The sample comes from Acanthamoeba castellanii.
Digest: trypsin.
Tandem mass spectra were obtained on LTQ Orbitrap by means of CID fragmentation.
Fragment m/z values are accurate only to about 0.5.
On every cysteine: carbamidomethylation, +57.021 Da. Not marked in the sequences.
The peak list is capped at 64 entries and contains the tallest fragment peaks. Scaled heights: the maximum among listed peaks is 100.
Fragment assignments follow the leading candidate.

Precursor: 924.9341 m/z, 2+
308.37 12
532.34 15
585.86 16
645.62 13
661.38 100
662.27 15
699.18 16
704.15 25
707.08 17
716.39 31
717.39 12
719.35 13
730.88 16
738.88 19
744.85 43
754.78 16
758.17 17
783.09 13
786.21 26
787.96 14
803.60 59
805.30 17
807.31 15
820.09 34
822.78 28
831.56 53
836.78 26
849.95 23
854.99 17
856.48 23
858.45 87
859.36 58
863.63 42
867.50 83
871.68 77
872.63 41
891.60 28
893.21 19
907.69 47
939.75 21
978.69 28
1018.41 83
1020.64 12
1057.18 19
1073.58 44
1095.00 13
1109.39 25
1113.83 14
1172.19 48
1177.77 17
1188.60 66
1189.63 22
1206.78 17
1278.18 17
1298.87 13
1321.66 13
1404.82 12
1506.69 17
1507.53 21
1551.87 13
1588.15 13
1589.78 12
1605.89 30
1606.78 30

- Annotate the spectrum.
  b4 532.34; b5 661.38; b5 isotope 662.27; y8 831.56; b7 871.68; b7 isotope 872.63; y9 978.69; b8 1018.41; y11 1188.60; b10 1206.78; b13 1506.69; b14 1605.89; b14 isotope 1606.78

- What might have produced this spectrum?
  CANWEPIFSTNSVVQP
Confidence: 99%

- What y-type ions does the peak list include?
  y8, y9 and y11.

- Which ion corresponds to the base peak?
  The ion at m/z 661.38 is b5, corresponding to the first 5 residues (CANWE), charge 1+.

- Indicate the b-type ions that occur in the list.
  b4, b5, b7, b8, b10, b13 and b14.